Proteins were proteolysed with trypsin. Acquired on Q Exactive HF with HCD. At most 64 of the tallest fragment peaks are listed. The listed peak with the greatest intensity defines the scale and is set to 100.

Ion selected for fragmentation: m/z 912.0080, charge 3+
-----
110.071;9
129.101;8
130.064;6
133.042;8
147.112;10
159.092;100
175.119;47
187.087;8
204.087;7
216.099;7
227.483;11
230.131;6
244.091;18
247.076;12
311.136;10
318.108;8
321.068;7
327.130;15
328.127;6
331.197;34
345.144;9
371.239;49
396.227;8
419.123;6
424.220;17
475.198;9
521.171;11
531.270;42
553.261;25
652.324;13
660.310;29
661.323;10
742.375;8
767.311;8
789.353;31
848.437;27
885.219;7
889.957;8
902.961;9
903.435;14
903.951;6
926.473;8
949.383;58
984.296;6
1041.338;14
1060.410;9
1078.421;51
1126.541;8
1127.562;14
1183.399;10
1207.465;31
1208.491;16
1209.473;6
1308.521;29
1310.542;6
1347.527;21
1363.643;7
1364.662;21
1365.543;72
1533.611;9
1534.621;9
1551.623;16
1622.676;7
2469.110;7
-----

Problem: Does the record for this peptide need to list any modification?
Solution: Yes, it is modified: carbamidomethylation on C4, carbamidomethylation on C5, carbamidomethylation on C6, carbamidomethylation on C17 and carbamidomethylation on C20.

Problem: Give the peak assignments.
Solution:
| m/z | ion |
|---|---|
| 175.12 | y1+ |
| 371.24 | y3+ |
| 531.27 | y4+ |
| 660.31 | y5+ |
| 789.35 | y6+ |
| 949.38 | y7+ |
| 475.20 | y7++ |
| 1078.42 | y8+ |
| 1207.47 | y9+ |
| 1308.52 | y10+ |
| 1365.54 | y11+ |
| 1551.62 | y12+ |
| 1622.68 | y13+ |
| 247.08 | b2+ |
| 318.11 | b3+ |
| 885.22 | b7+ |
| 984.30 | b8+ |
| 1041.34 | b9+ |
| 1183.40 | b11+ |
| 1060.41 | y8-H2O+ |
| 1347.53 | y11-H2O+ |
| 1533.61 | y12-H2O+ |
| 1534.62 | y12-NH3+ |
| 767.31 | y12-H2O++ |
| 321.07 | C[Carbamidomethyl]C[Carbamidomethyl] internal |
| 419.12 | EEC[Carbamidomethyl] internal |
| 133.04 | Imm-C(cam) |
| 159.09 | Imm-W |

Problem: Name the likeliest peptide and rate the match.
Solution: {"MDAC[Carbamidomethyl]C[Carbamidomethyl]C[Carbamidomethyl]SVGAAWGTEEC[Carbamidomethyl]EEC[Carbamidomethyl]PVR": "confident, 99%"}

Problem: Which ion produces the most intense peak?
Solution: m/z: 159.092 | Ion: Imm-W | Description: the immonium ion of tryptophan

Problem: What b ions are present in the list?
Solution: b2, b3, b7, b8, b9 and b11.

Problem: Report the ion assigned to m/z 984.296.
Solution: m/z: 984.296 | Ion: b8+ | Description: the first 8 residues (MDACCCSV), charge 1+